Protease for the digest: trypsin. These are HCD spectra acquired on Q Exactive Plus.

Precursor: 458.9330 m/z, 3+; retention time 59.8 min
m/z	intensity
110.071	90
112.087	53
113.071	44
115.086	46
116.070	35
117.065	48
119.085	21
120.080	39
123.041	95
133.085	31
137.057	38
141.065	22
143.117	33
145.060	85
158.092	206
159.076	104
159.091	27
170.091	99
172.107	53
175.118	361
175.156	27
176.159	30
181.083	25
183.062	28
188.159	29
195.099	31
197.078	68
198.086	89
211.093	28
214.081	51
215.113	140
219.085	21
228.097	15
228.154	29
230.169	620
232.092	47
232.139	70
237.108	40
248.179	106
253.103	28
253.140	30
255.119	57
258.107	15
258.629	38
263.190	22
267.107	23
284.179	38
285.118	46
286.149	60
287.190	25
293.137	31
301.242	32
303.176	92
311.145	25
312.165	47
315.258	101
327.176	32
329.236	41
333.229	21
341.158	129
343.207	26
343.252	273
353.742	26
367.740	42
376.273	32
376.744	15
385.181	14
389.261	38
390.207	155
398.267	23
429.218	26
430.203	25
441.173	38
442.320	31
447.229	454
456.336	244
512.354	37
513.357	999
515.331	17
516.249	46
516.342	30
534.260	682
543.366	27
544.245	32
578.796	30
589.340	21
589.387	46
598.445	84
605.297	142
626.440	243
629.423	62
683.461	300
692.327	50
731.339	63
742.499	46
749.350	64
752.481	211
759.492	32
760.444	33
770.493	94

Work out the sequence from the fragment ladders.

The precursor sits at m/z 458.9330 with charge 3+, so the neutral mass is 1373.777 Da.

y ladder (C-terminus first), start = water + proton (19.018):
y1 175.118: +156.100 = R
y2 232.139: +57.021 = G
y3 303.176: +71.037 = A
y4 390.207: +87.031 = S
y5 447.229: +57.022 = G
y6 534.260: +87.031 = S
y7 605.297: +71.037 = A
y8 692.327: +87.030 = S
y9 749.350: +57.023 = G
Last y ion to MH+: 625.43 = an unassigned stretch

b ions: N-terminus first, starting mass one proton (1.007):
b1 343.252: +342.245 = L/I with the terminal +229.16
b2 456.336: +113.084 = L/I
b3 513.357: +57.021 = G
b4 626.440: +113.083 = L/I
b5 683.461: +57.021 = G
b6 770.493: +87.032 = S

Match: (tmt)-LLGLGSASGSAGR, calculated mass 1373.783 Da. Telling L from I takes more than these masses.

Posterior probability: 0.99
Peak annotations: 175.118 = y1+, 232.139 = y2+, 303.176 = y3+, 390.207 = y4+, 447.229 = y5+, 534.260 = y6+, 605.297 = y7+, 692.327 = y8+, 749.350 = y9+, 343.252 = b1+, 456.336 = b2+, 513.357 = b3+, 626.440 = b4+, 683.461 = b5+, 770.493 = b6+, 158.092 = y1-NH3+, 215.113 = y2-NH3+, 286.149 = y3-NH3+, 429.218 = y5-H2O+, 430.203 = y5-NH3+, 516.249 = y6-H2O+, 258.629 = y6-H2O++, 731.339 = y9-H2O+, 752.481 = b6-H2O+, 315.258 = a1+, 598.445 = a4+, 742.499 = a6+, 117.065 = internal GS-CO, 141.065 = internal SA-H2O, 145.060 = internal GS, 159.076 = internal SA, 214.081 = internal SGS-H2O, 232.092 = internal SGS, 112.087 = imm R-NH3, 230.169 = intact tag